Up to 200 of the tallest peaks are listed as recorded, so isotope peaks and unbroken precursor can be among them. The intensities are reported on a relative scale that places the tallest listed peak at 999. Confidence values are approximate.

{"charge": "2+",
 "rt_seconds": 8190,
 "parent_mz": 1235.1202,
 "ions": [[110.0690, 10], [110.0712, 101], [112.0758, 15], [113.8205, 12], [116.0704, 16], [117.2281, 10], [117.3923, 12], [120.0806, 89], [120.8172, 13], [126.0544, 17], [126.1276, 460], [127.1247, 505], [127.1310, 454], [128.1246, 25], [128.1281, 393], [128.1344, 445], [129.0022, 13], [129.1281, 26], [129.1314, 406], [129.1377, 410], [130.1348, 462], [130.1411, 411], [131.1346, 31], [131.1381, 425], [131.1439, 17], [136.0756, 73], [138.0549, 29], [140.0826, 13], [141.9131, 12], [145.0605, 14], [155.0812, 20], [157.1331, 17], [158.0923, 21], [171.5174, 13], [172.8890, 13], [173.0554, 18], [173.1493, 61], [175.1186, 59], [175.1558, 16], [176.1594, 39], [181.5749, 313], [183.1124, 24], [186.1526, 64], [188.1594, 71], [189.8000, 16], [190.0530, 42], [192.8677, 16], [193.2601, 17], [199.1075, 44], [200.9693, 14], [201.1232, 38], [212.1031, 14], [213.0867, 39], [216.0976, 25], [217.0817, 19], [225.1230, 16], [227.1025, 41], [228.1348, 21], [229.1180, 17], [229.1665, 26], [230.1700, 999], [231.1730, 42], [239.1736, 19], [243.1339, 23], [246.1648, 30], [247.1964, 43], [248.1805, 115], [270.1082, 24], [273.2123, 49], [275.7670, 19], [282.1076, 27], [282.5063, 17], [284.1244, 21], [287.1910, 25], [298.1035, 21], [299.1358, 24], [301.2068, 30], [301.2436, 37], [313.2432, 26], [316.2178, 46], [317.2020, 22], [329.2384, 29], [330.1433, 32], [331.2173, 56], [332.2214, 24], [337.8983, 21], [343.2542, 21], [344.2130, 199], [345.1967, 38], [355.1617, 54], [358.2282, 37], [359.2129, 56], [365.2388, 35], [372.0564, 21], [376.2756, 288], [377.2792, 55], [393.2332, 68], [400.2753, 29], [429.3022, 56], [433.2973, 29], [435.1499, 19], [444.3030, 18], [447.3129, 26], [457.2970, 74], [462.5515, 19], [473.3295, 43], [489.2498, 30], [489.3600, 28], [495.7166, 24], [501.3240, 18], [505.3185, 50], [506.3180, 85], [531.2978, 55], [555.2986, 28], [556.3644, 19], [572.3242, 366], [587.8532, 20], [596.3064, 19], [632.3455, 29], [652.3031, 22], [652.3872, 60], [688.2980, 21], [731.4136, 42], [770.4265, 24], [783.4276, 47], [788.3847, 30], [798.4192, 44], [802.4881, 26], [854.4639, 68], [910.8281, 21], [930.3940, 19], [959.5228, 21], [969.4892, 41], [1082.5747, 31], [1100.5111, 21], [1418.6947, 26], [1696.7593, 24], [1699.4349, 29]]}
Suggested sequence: (+229.16)-NLDPEQM(+15.99)SQVLDAMFEK(+229.16) [secure, 99%]
Modified residues: a TMT 6/10/11-plex tag on the N-terminus, oxidation on M7 and a TMT 6/10/11-plex tag on K17
Elemental formula: C101[13C]8H175N23[15N]2O35S2
Calculated mass: 2468.2333 Da
Error: -3.0 ppm
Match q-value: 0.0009
Protein match: cAMP-dependent protein kinase type II-beta regulatory subunit (Prkar2b, P31324)
Position in protein: 155-171
Species: Mus musculus
Measured neutral mass: 2468.226 Da
Fragment annotation:
- 230.1700: whole tag
- 127.1247: tag reporter
- 130.1348: tag reporter
- 126.1276: tag reporter
- 127.1310: tag reporter
- 128.1344: tag reporter
- 131.1381: tag reporter
- 130.1411: tag reporter
- 129.1377: tag reporter
- 129.1314: tag reporter
- 128.1281: tag reporter
- 572.3242: b3+
- 376.2756: y1+
- 344.2130: b1+
- 120.0806: Imm-F
- 457.2970: b2+
- 854.4639: y5+
- 652.3872: y3+
- 429.3022: a2+
- 377.2792: y1+ iso1
- 355.1617: PEQ internal
- 505.3185: y2+
- 783.4276: y4+
- 316.2178: a1+
- 798.4192: b5+
- 231.1730: whole tag iso1
- 969.4892: y6+
- 131.1346: tag reporter
- 1082.5747: y7+
- 555.2986: b3-NH3+
- 129.1281: tag reporter
- 128.1246: tag reporter
- 770.4265: a5+
- 131.1439: tag reporter

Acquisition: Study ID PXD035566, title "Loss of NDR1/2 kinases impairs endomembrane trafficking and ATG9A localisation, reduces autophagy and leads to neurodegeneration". The sample derives from Mus musculus. Hippocampus lysis, trypsin digestion, TMT 10-plex labelling, pooling, C18 cleanup, sequential TiO2/Fe-NTA phosphoenrichment (flow-through for total proteome), high-pH reversed-phase fractionation; DDA on Orbitrap Eclipse with HCD MS2 or SPS MS3. Sample details: strain: C57BL/6J background; material: hippocampus; time: postnatal day 20; extract: total proteome (phospho-enrichment flow-through), high-pH reversed-phase fraction; tmt mix: 5 control and 5 Ndr1/2 double knockout hippocampi; fraction: high-pH fraction 4. Proteins were digested with trypsin. Instrument used: Orbitrap Eclipse. Fragmentation used: HCD.